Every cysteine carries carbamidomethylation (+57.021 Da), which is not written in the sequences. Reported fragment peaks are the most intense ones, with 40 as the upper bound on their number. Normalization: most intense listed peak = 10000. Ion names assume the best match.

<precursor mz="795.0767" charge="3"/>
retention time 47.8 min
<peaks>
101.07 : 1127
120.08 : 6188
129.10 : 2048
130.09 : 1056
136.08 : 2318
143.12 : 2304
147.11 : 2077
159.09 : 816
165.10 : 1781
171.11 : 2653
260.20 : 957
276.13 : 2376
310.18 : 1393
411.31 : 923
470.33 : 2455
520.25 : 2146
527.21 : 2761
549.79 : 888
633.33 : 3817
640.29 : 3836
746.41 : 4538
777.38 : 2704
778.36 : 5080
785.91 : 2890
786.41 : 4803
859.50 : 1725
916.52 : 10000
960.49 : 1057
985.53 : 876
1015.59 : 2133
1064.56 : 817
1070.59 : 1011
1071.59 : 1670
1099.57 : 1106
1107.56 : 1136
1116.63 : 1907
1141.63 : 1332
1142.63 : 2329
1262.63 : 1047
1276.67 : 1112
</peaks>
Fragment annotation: 520.25 y5, 633.33 y6 +I, 746.41 y7 +L, 859.50 y8 +I, 916.52 y9 +G, 1015.59 y10 +V, 1116.63 y11 +T, 1276.67 y12 +C, 171.11 b2 +VA, 960.49 b9, 1107.56 b10 +F, 143.12 a2, 276.13 int QF, 101.07 imm(Q), 120.08 imm(F)
Proposed peptide: VASQNKFGQFCTVGILINSGSR (prob. 90%)
Mods: only the fixed ones; Elemental formula: C103H167N31O32S; Intensity explained: 47%; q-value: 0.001; Source protein: Mitochondrial-processing peptidase subunit alpha (PMPCA, Q10713); Location: 78-99; Protein's organism: Homo sapiens; Precursor neutral mass: 2382.208 Da

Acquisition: Source species: Homo sapiens. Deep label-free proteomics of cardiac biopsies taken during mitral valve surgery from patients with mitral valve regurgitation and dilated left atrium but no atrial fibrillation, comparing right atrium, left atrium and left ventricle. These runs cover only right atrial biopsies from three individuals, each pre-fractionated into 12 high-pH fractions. Conditions of this sample: material: right atrium biopsy; clinical group: mitral valve regurgitation; fraction: 6. The digesting enzyme was trypsin. Spectra were recorded on Q Exactive using HCD fragmentation.